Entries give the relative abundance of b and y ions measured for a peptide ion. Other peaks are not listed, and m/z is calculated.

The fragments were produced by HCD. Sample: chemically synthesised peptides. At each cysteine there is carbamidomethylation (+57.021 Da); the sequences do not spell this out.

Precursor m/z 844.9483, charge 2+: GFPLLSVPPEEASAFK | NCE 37
147.113 4 y1
205.097 4 b2
294.181 6 y2
302.150 22 b3
365.218 3 y3
415.234 8 b4
452.250 10 y4
488.243 3 y9 2+
523.287 10 y5
528.318 3 b5
652.330 8 y6
781.373 4 y7
878.425 16 y8
975.478 100 y9
1074.547 5 y10
1161.579 6 y11
1274.663 4 y12

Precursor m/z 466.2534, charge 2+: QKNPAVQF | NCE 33
166.086 100 y1
270.150 9 b5 2+
294.145 21 y2
319.685 5 b6 2+
371.204 16 b3
539.294 25 b5
561.303 7 y5
638.362 20 b6
766.421 7 b7

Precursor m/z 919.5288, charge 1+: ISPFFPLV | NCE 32
231.170 8 y2
328.223 100 y3
445.245 6 b4
475.292 25 y4
592.313 6 b5
689.366 2 b6

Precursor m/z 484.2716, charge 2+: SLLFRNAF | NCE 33
166.086 17 y1
201.123 31 b2
237.123 2 y2
314.207 2 b3
384.214 2 y6 2+
507.267 16 y4
617.377 2 b5
654.336 66 y5
731.420 4 b6
767.420 100 y6
802.457 5 b7
880.504 2 y7

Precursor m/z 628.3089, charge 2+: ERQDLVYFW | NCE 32
205.097 59 y1
286.151 3 b2
352.166 46 y2
529.237 23 b4
642.321 35 b5
741.389 81 b6
904.452 100 b7
1051.521 40 b8

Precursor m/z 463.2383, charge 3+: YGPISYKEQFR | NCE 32
175.119 14 y1
221.092 22 b2
318.145 2 b3
322.187 10 y2
354.195 22 y5 2+
435.727 16 y6 2+
450.246 25 y3
479.243 100 y7 2+
518.261 2 b5
535.785 48 y8 2+
579.289 58 y4
584.311 43 y9 2+
612.822 90 y10 2+
707.383 53 y5
870.447 31 y6
957.479 83 y7
1070.563 17 y8